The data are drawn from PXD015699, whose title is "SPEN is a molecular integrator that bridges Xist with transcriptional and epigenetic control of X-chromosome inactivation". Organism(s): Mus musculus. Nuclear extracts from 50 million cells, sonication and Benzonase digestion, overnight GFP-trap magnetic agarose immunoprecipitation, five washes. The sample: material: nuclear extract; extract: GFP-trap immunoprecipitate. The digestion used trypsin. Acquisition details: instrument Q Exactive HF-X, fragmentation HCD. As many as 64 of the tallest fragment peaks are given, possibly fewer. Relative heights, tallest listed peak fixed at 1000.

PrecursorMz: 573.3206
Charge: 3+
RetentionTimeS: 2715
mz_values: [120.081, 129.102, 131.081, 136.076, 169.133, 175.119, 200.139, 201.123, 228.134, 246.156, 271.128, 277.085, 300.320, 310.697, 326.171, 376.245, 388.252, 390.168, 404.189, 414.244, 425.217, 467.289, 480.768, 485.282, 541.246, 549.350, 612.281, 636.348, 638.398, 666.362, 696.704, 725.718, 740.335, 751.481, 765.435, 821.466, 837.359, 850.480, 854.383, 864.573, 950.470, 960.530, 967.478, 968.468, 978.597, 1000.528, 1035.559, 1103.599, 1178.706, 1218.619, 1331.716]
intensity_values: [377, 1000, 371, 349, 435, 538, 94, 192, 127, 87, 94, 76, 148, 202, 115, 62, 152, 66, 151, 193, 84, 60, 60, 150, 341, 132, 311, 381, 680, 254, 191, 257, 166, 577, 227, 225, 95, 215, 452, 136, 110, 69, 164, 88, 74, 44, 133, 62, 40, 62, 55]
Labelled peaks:
  638.40 b6
  751.48 b7
  175.12 y1
  854.38 y7
  120.08 b2-NH3++
  541.25 y4
  612.28 y5
  310.70 b6-H2O++
  740.34 y6
  967.48 y8
  404.19 y3
  864.57 b8
  549.35 b5-H2O
  228.13 int(LN)
  837.36 y7-NH3
  271.13 y4++
  200.14 int(LN-CO)
  978.60 b9
  376.25 b7++
Putative peptide: RVPLTALLNQAHNDR
Confidence in the match: 0.99
Lower-ranked matches: none in contention
Elemental formula: C73H124N26O22
Theoretical neutral mass: 1716.9383 Da
Mass error: +0.9 ppm
Share of listed intensity explained: 45%
Backbone bonds with an ion: 8 of 14
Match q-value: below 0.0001
Species: Mus musculus
Neutral mass: 1716.940 Da